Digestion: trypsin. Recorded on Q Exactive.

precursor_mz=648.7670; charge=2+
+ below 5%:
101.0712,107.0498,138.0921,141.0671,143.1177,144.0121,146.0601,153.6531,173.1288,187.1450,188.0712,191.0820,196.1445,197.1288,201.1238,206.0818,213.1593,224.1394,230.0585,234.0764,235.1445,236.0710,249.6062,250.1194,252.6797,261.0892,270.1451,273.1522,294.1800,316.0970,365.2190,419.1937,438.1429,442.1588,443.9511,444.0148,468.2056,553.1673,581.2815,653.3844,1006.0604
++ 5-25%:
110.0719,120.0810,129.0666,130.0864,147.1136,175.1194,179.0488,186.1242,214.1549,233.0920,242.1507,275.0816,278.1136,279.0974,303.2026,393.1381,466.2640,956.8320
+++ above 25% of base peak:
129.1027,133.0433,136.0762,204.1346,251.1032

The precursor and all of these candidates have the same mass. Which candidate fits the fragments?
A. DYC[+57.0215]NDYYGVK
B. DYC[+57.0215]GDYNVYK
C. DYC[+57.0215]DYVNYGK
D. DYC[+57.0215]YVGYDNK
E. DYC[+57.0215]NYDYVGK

Candidate E.

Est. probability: 0.99
Annotation:
147.1136 y1
204.1346 y2
303.2026 y3
466.2640 y4
581.2815 y5
279.0974 b2
553.1673 b4
129.1027 y1-H2O
130.0864 y1-NH3
186.1242 y2-H2O
261.0892 b2-H2O
251.1032 a2
250.1194 internal NY-CO
275.0816 internal C[+57.0215]N
278.1136 internal NY
393.1381 internal NYD
438.1429 internal YC[+57.0215]N
442.1588 internal YDY
133.0433 imm(C(cam))
136.0762 imm(Y)